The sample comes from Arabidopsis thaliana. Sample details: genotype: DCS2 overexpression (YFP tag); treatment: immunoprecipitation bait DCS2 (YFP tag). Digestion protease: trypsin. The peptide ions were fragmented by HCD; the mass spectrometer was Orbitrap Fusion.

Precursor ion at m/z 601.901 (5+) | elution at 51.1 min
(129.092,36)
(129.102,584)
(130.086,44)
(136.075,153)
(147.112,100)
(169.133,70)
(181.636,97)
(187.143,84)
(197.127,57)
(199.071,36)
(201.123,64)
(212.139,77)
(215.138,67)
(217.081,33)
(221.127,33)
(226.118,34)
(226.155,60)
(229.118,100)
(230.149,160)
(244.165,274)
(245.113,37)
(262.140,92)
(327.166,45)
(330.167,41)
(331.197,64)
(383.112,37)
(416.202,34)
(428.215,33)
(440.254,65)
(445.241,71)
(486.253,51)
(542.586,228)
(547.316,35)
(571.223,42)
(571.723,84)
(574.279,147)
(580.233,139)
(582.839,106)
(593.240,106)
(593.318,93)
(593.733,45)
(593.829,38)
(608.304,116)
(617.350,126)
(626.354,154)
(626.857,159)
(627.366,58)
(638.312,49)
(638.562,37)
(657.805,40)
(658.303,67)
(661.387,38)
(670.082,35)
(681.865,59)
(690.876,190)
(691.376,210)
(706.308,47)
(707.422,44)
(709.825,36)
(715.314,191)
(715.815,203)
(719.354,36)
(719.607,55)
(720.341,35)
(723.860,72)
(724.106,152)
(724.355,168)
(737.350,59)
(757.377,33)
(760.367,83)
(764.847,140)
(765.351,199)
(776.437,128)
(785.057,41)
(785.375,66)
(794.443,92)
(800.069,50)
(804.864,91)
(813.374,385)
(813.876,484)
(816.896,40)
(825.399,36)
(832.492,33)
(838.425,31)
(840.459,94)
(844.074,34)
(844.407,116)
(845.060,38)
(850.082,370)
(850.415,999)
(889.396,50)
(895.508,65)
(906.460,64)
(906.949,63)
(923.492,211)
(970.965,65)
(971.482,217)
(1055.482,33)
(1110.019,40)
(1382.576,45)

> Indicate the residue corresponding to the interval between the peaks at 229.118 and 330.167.
The peaks are 101.049 apart, matching threonine (T) with residue mass 101.048.

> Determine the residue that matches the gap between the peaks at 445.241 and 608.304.
The match is tyrosine (Y): gap 163.063, residue mass 163.063.

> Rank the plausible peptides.
LDTKPVSRPVASEPVDREYEEYNSPK (confidence 99%)

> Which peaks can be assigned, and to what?
y1	147.112
y2	244.165
y3	331.197
y4	445.241
y5	608.304
y6	737.350
y10^2	657.805
y11^2	715.314
y12^2	764.847
y13^2	813.374
y13^3	542.586
y22^3	850.082
b2	229.118
b3	330.167
b10^2	547.316
b11^2	582.839
b12^2	626.354
b13^2	690.876
b21^3	800.069
y1-H2O	129.102
y1-NH3	130.086
y2-H2O	226.155
y4-NH3	428.215
y11-H2O^2	706.308
y13-NH3^2	804.864
b4-H2O	440.254
b12-H2O^2	617.350
b13-H2O^2	681.865
a2	201.123
Imm-Y	136.075
b12^2+i	626.857
b13^2+i	691.376
y11^2+i	715.815
y12^2+i	765.351
y13^2+i	813.876
y22^3+i	850.415